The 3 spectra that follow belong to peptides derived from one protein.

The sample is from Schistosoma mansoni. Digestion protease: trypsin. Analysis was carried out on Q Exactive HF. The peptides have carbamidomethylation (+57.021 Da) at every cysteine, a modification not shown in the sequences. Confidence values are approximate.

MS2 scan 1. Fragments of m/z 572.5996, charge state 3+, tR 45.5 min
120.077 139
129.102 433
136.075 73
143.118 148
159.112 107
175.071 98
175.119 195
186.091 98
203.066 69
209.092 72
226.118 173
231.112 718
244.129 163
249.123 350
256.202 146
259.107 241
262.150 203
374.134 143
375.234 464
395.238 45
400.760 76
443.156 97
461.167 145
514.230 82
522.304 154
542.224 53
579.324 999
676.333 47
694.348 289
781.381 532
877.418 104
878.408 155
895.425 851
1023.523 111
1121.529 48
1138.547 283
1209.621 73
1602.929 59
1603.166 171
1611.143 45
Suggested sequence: EFDSVDKNSDGFLSR (prob. 0.99)
Peak annotations: 175.07 = internal DS-CO, 175.12 = y1, 203.07 = internal DS, 244.13 = internal DK, 249.12 = a2, 259.11 = b2-H2O, 262.15 = y2, 374.13 = b3-H2O, 375.23 = y3, 461.17 = b4-H2O, 522.30 = y4, 579.32 = y5, 676.33 = y6-H2O, 694.35 = y6, 781.38 = y7, 877.42 = y8-H2O, 895.43 = y8, 1023.52 = y9, 1121.53 = y10-NH3, 1138.55 = y10

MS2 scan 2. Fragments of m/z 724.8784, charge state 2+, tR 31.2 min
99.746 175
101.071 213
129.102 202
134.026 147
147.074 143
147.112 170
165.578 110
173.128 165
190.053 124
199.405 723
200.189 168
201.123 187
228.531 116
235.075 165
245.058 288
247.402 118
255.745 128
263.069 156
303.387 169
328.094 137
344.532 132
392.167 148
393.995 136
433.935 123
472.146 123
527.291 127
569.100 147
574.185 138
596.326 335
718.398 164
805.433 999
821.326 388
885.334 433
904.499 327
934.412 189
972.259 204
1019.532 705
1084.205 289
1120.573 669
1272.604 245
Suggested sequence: LSQTDVSCAALRK (prob. 0.99)
Peak annotations: 101.07 = imm Q, 129.10 = y1-H2O, 147.11 = y1, 173.13 = a2, 201.12 = b2, 718.40 = y6, 805.43 = y7, 904.50 = y8, 1019.53 = y9, 1120.57 = y10

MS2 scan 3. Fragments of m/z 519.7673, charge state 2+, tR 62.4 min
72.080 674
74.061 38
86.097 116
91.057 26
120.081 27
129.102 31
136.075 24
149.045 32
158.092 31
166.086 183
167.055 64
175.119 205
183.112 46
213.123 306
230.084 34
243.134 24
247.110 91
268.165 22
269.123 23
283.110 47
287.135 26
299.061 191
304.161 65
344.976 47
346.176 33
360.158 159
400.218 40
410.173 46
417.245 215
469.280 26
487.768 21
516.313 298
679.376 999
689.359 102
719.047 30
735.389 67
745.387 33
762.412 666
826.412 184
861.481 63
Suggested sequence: (ac)-AVM(ox)YVLER (prob. 0.99)
Peak annotations: 72.08 = imm V, 86.10 = imm L/I, 136.08 = imm Y, 158.09 = y1-NH3, 175.12 = y1, 213.12 = b2, 243.13 = internal LE, 247.11 = internal VM(ox), 287.14 = y2-NH3, 304.16 = y2, 360.16 = b3, 400.22 = y3-NH3, 410.17 = internal VM(ox)Y, 417.25 = y3, 487.77 = p-CH4SO 2+, 516.31 = y4, 679.38 = y5, 762.41 = y6-CH4SO, 826.41 = y6, 861.48 = y7-CH4SO

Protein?
16 kDa calcium-binding protein (A0A5K4F4R6).

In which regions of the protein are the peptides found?
AVMYVLER (2-9), EFDSVDKNSDGFLSR (10-24), LSQTDVSCAALRK (69-81).

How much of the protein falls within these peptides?
25% of the sequence (36 out of 143 residues).